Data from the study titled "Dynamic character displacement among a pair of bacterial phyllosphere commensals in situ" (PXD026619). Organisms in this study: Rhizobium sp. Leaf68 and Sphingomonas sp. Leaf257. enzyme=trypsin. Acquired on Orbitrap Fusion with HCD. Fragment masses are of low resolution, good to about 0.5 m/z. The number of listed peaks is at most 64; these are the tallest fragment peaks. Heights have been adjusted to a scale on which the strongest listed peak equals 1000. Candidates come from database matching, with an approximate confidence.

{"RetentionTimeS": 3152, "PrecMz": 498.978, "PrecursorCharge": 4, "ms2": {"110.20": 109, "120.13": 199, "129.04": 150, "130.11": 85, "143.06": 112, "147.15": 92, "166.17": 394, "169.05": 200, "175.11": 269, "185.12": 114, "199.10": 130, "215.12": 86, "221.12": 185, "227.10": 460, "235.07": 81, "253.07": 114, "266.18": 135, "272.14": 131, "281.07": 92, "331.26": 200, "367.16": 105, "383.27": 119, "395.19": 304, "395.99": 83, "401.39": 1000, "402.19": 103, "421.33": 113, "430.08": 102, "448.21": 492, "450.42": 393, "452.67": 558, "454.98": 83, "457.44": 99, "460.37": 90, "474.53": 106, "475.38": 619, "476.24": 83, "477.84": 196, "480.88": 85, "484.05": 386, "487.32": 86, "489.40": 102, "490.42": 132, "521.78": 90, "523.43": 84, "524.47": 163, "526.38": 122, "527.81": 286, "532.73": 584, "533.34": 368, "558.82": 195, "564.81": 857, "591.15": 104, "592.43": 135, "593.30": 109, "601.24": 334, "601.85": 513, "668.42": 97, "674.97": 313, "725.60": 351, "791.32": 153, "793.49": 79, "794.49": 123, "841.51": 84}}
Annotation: imm H = 110.20 | imm F = 120.13 | y2++ = 166.17 | b2-H2O = 169.05 | y1 = 175.11 | b3-H2O = 266.18 | y2 = 331.26 | y10+++ = 401.39 | y11+++ = 450.42 | y8++ = 475.38 | y12+++ = 484.05 | y13+++ = 527.81 | y9++ = 532.73 | y10++ = 601.24 | y11++ = 674.97 | y12++ = 725.60
Potential peptides: {"EGPEMTFHDFTGTPDRR": 0.99}
Elemental formula: C85H125N25O29S
Calculated monoisotopic mass: 1991.8796 Da
Explained intensity: 41%
Source protein: Endonuclease/exonuclease/phosphatase family protein (N4G62_03590, A0ABU5LME4)
Location: 230-246
Observed mass: 1991.883 Da